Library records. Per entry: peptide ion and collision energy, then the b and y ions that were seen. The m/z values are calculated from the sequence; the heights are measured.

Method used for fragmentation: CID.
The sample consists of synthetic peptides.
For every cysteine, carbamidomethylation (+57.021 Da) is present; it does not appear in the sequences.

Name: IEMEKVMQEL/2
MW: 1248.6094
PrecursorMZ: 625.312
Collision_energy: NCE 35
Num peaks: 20
243.134 32 b2
261.145 10 y2
374.174 3 b3
389.203 12 y3
438.728 2 y7++
495.243 13 b8++
503.217 23 b4
504.249 10 y8++
520.244 11 y4
559.765 100 b9++
568.770 17 y9++
631.312 2 b5
730.380 16 b6
747.407 11 y6
861.421 24 b7
876.450 19 y7
989.479 26 b8
1007.490 43 y8
1118.522 7 b9
1136.533 3 y9

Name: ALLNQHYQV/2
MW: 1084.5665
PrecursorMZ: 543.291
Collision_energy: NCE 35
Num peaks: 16
185.128 13 b2
246.145 3 y2
298.213 9 b3
339.190 3 b6++
409.208 3 y3
412.255 5 b4
420.722 3 b7++
451.230 54 y7++
484.751 100 b8++
507.772 12 y8++
674.326 8 y5
677.373 6 b6
788.369 34 y6
840.436 10 b7
901.453 32 y7
968.495 8 b8

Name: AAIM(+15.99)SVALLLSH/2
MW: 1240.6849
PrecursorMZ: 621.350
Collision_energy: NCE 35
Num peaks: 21
243.109 11 y2
256.166 7 b3
356.193 34 y3
403.201 17 b4
469.277 38 y4
490.233 10 b5
493.771 9 y9++
550.313 63 y10++
582.361 36 y5
585.831 5 y11++
589.301 42 b6
653.398 100 y6
660.339 14 b7
752.466 22 y7
773.423 19 b8
839.499 59 y8
886.507 29 b9
986.534 38 y9
999.591 14 b10
1086.623 3 b11
1099.618 3 y10

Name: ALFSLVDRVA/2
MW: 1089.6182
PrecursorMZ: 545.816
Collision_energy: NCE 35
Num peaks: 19
185.128 2 b2
189.123 4 y2
332.197 2 b3
345.224 2 y3
419.229 5 b4
451.758 23 b8++
453.756 11 y8++
460.251 10 y4
501.293 100 b9++
510.298 4 y9++
532.313 13 b5
559.320 20 y5
631.381 5 b6
672.404 4 y6
746.408 4 b7
759.436 3 y7
902.509 31 b8
906.504 5 y8
1001.578 2 b9